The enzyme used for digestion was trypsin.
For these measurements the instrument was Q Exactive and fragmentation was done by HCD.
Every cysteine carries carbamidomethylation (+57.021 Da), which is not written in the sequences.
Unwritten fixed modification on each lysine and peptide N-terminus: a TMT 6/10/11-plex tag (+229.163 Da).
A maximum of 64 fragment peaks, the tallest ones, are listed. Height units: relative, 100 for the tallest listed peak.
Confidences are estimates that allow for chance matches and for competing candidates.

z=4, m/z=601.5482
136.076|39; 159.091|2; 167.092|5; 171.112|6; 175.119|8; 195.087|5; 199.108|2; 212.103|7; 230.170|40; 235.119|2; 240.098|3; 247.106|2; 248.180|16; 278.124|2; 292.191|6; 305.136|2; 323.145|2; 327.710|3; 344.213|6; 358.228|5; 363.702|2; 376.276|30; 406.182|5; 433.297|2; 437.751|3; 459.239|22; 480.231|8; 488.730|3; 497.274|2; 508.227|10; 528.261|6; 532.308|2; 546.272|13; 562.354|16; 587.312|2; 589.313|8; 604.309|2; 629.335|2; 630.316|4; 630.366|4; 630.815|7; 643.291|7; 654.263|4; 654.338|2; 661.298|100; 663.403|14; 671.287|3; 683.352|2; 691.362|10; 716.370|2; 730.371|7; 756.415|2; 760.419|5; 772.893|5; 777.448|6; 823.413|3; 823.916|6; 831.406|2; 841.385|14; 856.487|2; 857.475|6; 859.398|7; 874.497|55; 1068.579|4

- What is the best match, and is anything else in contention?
  NDSDPTYGQQGHPNTWK
Estimated confidence: high
Lower-ranked matches: none

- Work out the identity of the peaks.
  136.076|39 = immonium Y; 159.091|2 = immonium W; 167.092|5 = GH-28 internal; 171.112|6 = PT-28 internal; 175.119|8 = ?; 195.087|5 = GH internal; 199.108|2 = PT internal; 212.103|7 = PN internal; 230.170|40 = intact tag; 235.119|2 = HP internal; 240.098|3 = ?; 247.106|2 = ?; 248.180|16 = ?; 278.124|2 = ?; 292.191|6 = ?; 305.136|2 = ?; 323.145|2 = QGH internal; 327.710|3 = ?; 344.213|6 = b1; 358.228|5 = ?; 363.702|2 = ?; 376.276|30 = y1; 406.182|5 = GHPN internal; 433.297|2 = ?; 437.751|3 = y5^2+; 459.239|22 = b2; 480.231|8 = ?; 488.730|3 = ?; 497.274|2 = y6-18^2+; 508.227|10 = ?; 528.261|6 = b3-18; 532.308|2 = ?; 546.272|13 = b3; 562.354|16 = y2; 587.312|2 = ?; 589.313|8 = ?; 604.309|2 = ?; 629.335|2 = ?; 630.316|4 = ?; 630.366|4 = ?; 630.815|7 = ?; 643.291|7 = b4-18; 654.263|4 = ?; 654.338|2 = y9-17^2+; 661.298|100 = b4; 663.403|14 = y3; 671.287|3 = ?; 683.352|2 = ?; 691.362|10 = y10^2+; 716.370|2 = ?; 730.371|7 = ?; 756.415|2 = ?; 760.419|5 = y4-17; 772.893|5 = y11^2+; 777.448|6 = y4; 823.413|3 = y12^2+; 823.916|6 = ?; 831.406|2 = a6; 841.385|14 = b6-18; 856.487|2 = y5-18; 857.475|6 = y5-17; 859.398|7 = b6; 874.497|55 = y5; 1068.579|4 = y7

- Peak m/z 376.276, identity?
  The m/z 376.276 peak is y1, meaning the last residue (K), charge 1+.

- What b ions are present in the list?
  b1, b2, b3, b4 and b6.

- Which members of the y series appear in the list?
  y1, y2, y3, y4, y5, y7, y10, y11 and y12.

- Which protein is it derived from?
  Lipoma-preferred partner (LPP, Q93052), residues 311 to 327.